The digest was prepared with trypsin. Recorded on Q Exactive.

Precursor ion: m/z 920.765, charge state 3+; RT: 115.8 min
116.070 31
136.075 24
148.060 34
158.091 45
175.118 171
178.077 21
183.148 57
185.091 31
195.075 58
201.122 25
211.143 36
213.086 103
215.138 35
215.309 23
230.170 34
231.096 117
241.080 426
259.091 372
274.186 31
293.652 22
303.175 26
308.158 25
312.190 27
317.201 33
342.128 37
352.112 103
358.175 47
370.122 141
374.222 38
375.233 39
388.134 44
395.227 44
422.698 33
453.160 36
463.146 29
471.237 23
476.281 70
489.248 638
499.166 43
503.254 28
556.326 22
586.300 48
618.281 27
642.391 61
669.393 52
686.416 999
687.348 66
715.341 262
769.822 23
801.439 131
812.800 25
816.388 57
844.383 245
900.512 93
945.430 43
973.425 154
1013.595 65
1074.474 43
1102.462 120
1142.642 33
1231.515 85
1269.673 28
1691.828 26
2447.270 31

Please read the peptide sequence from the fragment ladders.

The precursor, m/z 920.765 with charge state 3+, has neutral mass 2759.273 Da.

Starting from water plus a proton (19.018), the y series reads from the C-terminus:
y1 175.118: +156.100 = R
y2 274.186: +99.068 = V
y3 375.233: +101.047 = T
y4 476.281: +101.048 = T
y6 686.416: +210.135 = a gap, perhaps L/I + P
y7 801.439: +115.023 = D
y8 900.512: +99.073 = V
y9 1013.595: +113.083 = L/I
y10 1142.642: +129.047 = E
From: last y ion; to: whole peptide (MH+); difference: 1617.64 = a gap, left open

Here is the b series, read from the N-terminus and starting from a proton (1.007):
b1 317.201: +316.194 = S with the terminal +229.16
b2 374.222: +57.021 = G
b3 489.248: +115.026 = D
b4 586.300: +97.052 = P
b5 715.341: +129.041 = E
b6 844.383: +129.042 = E
b7 973.425: +129.042 = E
b8 1102.462: +129.037 = E
b9 1231.515: +129.053 = E

Given the precursor mass, the b ion at 1231.515 and the y ion at 1142.642 break bonds that are 387.13 apart: a gap, left open

The steps fix [+229.1629]-SGDPEEEEE[gap 387.13]ELVD[gap 210.135]TTVR, where a mass stands for residues that they leave open. Each L may be isoleucine.

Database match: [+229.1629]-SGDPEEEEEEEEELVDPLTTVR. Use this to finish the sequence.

The gap of 387.13 is EEE, calculated 387.128.
The gap of 210.135 is PL, calculated 210.137.
The whole peptide comes to 2759.271 Da, against 2759.273 measured.

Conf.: 99%
Assignments: 175.12 is y1 | 274.19 is y2 | 375.23 is y3 | 476.28 is y4 | 686.42 is y6 | 801.44 is y7 | 900.51 is y8 | 1013.60 is y9 | 1142.64 is y10 | 317.20 is b1 | 374.22 is b2 | 489.25 is b3 | 586.30 is b4 | 715.34 is b5 | 844.38 is b6 | 973.43 is b7 | 1102.46 is b8 | 1231.52 is b9 | 158.09 is y1-17 | 669.39 is y6-17 | 471.24 is b3-18 | 687.35 is a5 | 816.39 is a6 | 945.43 is a7 | 1074.47 is a8 | 183.15 is int(PL-28) | 185.09 is int(DP-28) | 201.12 is int(TV) | 211.14 is int(PL) | 213.09 is int(DP) | 215.14 is int(LT) | 231.10 is int(EE-28) | 241.08 is int(EE-18) | 259.09 is int(EE) | 312.19 is int(PLT) | 342.13 is int(DPE) | 370.12 is int(EEE-18) | 388.13 is int(EEE) | 230.17 is intact tag